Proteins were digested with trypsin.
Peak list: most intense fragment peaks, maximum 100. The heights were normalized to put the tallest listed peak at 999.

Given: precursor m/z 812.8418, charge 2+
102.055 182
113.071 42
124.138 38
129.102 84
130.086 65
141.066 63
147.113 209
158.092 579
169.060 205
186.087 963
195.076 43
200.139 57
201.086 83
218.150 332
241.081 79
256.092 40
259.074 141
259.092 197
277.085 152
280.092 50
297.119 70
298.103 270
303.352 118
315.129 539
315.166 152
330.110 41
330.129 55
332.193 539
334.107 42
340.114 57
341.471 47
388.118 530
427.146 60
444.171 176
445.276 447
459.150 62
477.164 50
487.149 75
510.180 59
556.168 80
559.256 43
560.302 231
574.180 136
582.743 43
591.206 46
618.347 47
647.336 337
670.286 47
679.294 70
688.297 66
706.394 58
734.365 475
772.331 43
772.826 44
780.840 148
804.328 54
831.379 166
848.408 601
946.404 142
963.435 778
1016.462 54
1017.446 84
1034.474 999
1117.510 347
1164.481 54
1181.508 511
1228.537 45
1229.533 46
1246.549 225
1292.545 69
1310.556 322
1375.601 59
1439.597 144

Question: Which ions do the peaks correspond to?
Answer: 147.11 y1 +K; 218.15 y2 +A; 332.19 y3 +N; 445.28 y4 +L; 560.30 y5 +D; 647.34 y6 +S; 734.37 y7 +S; 848.41 y8 +N; 963.44 y9 +D; 1034.47 y10 +A; 1181.51 y11 +M(ox); 1310.56 y12 +E; 1439.60 y13 +E; 186.09 b2 +NA; 315.13 b3 +E; 444.17 b4 +E; 591.21 b5 +M(ox); 129.10 y1-H2O; 130.09 y1-NH3; 200.14 y2-H2O; 315.17 y3-NH3; 831.38 y8-NH3; 946.40 y9-NH3; 1016.46 y10-H2O; 1017.45 y10-NH3; 1117.51 y11-CH4SO; 1164.48 y11-NH3; 582.74 y11-NH3++; 1246.55 y12-CH4SO; 1292.55 y12-H2O; 1375.60 y13-CH4SO; 169.06 b2-NH3; 297.12 b3-H2O; 298.10 b3-NH3; 427.15 b4-NH3; 574.18 b5-NH3; 158.09 a2; 780.84 precursor-CH4SO++; 804.33 precursor-NH3++; 201.09 int. AE; 241.08 int. EE-H2O; 259.07 int. EM(ox)-H2O; 259.09 int. EE; 277.09 int. EM(ox); 330.13 int. AEE; 334.11 int. M(ox)AD; 477.16 int. AEEM(ox); 102.06 immonium E

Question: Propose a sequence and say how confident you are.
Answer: NAEEM(ox)ADNSSDLNAK
Probability correct: 0.99

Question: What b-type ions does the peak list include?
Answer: b2, b3, b4 and b5.

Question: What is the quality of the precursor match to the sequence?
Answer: m/z calculated: 812.8414. Resulting error: +0.5 ppm.